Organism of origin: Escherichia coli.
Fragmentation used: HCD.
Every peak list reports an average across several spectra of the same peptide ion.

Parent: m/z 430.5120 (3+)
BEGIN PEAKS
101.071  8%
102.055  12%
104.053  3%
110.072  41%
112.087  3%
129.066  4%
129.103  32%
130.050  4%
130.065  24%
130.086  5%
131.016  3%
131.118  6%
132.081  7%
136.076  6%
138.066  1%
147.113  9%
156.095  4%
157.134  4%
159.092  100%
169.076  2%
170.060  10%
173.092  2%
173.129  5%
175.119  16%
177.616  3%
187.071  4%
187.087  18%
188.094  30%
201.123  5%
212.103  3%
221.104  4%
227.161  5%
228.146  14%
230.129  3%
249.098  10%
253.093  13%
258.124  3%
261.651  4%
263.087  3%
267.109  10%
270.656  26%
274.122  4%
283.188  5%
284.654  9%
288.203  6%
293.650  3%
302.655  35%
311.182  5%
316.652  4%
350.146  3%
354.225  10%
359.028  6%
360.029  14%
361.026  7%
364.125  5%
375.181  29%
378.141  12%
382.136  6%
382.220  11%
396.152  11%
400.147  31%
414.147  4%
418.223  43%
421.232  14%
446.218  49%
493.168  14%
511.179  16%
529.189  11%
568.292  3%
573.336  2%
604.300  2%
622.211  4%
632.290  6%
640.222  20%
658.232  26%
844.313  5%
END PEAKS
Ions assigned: 102.055 [imm. E] | 104.053 [imm. M] | 110.072 [imm. H] | 112.087 [imm. R-NH3] | 130.050 [y1-H2O+] | 159.092 [imm. W] | 188.094 [b3++] | 228.146 [b2+] | 230.129 [int. AW-CO] | 249.098 [int. EH-H2O] | 253.093 [int. HD] | 258.124 [int. AW] | 263.087 [y2+] | 267.109 [int. EH] | 311.182 [b3-CH4SO+] | 316.652 [b5++] | 375.181 [b3+] | 378.141 [int. EEH-H2O] | 382.136 [y3-H2O+] | 382.220 [b4-CH4SO+] | 396.152 [int. EEH] | 400.147 [y3+] | 418.223 [a4+] | 446.218 [b4+] | 511.179 [y4-H2O+] | 529.189 [y4+] | 568.292 [b5-CH4SO+] | 640.222 [y5-H2O+] | 658.232 [y5+] | 844.313 [y6+]
Plausible peptides: {"RAM[+15.9949]AWEEHDE": "99%"}
Share of listed intensity explained: 59%
Backbone bonds with an ion: 7 of 9
Source protein: Glycerol kinase (glpK, P0A6F3)
Residues: 493-502